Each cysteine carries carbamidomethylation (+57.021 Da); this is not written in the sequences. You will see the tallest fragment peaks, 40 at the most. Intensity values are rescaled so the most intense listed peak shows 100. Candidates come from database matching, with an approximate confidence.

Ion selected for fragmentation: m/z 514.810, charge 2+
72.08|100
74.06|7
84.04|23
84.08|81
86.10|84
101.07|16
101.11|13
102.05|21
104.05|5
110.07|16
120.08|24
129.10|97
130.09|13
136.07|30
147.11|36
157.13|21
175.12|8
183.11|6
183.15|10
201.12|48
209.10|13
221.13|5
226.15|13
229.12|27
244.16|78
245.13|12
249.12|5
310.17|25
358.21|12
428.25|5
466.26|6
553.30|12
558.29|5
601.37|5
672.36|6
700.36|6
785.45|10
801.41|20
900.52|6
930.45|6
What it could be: {"KVEAPFIPK": "70%", "KVEAPFLPK": "25%"}
Fragment ions for the first candidate:
72.08|100 "V immonium"
74.06|7 "?"
84.04|23 "E-H2O immonium"
84.08|81 "K-NH3 immonium"
86.10|84 "L/I immonium"
101.07|16 "?"
101.11|13 "a1"
102.05|21 "E immonium"
104.05|5 "?"
110.07|16 "?"
120.08|24 "F immonium"
129.10|97 "y1-H2O"
130.09|13 "y1-NH3"
136.07|30 "?"
147.11|36 "y1"
157.13|21 "?"
175.12|8 "?"
183.11|6 "?"
183.15|10 "?"
201.12|48 "internal VE-CO"
209.10|13 "?"
221.13|5 "?"
226.15|13 "y2-H2O"
229.12|27 "internal VE"
244.16|78 "y2"
245.13|12 "internal PF"
249.12|5 "?"
310.17|25 "?"
358.21|12 "internal PFI"
428.25|5 "b4"
466.26|6 "?"
553.30|12 "?"
558.29|5 "?"
601.37|5 "y5"
672.36|6 "?"
700.36|6 "?"
785.45|10 "b7"
801.41|20 "?"
900.52|6 "y8"
930.45|6 "?"

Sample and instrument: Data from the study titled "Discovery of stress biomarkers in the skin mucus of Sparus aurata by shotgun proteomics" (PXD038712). The sample analysed here came from Sparus aurata. Recorded for this sample: material: skin mucus; treatment: hypoxia. The peptides come from proteins digested with trypsin. Tandem mass spectra were obtained on Q Exactive.